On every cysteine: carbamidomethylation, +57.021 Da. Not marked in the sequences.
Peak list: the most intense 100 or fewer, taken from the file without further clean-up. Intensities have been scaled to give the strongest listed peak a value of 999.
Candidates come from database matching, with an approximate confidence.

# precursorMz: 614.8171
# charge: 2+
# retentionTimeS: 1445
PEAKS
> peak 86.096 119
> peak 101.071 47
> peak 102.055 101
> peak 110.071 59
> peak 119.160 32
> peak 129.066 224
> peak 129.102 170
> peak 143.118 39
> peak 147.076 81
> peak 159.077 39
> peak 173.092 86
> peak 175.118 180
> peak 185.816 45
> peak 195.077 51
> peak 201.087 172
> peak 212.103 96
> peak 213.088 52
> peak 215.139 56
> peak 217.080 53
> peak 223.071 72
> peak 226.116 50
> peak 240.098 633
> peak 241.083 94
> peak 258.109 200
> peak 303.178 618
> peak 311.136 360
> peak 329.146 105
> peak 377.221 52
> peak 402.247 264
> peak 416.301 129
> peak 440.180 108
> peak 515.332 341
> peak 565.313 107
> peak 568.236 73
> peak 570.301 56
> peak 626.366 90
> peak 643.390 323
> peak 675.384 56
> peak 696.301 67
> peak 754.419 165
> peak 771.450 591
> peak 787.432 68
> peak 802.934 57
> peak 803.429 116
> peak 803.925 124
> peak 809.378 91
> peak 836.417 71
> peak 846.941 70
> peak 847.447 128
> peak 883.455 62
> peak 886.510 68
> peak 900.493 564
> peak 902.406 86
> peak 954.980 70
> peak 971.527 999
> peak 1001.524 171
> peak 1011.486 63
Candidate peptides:
1. EQAEQQLVGAR [99%]
Modifications: none | Mass error: -0.9 ppm | Backbone bonds with an ion: 8 of 10 | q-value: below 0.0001 | Protein match: HEAT repeat-containing protein (TGME49_295040, A0A125YVL8) | Location: 34-44 | Measured neutral mass: 1227.620 Da | Order not fixed by the main ion series: E1-Q2, G9-A10
Fragment assignments:
- y1 +R, 175.118
- y3 +GA, 303.178
- y4 +V, 402.247
- y5 +L, 515.332
- y6 +Q, 643.390
- y7 +Q, 771.450
- y8 +E, 900.493
- y9 +A, 971.527
- b2 +EQ, 258.109
- b3 +A, 329.146
- y6-17, 626.366
- y7-17, 754.419
- b2-18, 240.098
- b2-17, 241.083
- b3-18, 311.136
- b4-18, 440.180
- b5-18, 568.236
- b6-18, 696.301
- b7-18, 809.378
- a1, 102.055
- int(GA), 129.066
- int(AE-28), 173.092
- int(AE), 201.087
- imm(L/I), 86.096
- imm(Q), 101.071

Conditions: Material from Toxoplasma gondii ME49 was analysed. Sample details: strain: ME49; extract: in-gel tryptic digest. Proteins were subjected to digestion with trypsin. Mass spectrometer used: Orbitrap Eclipse.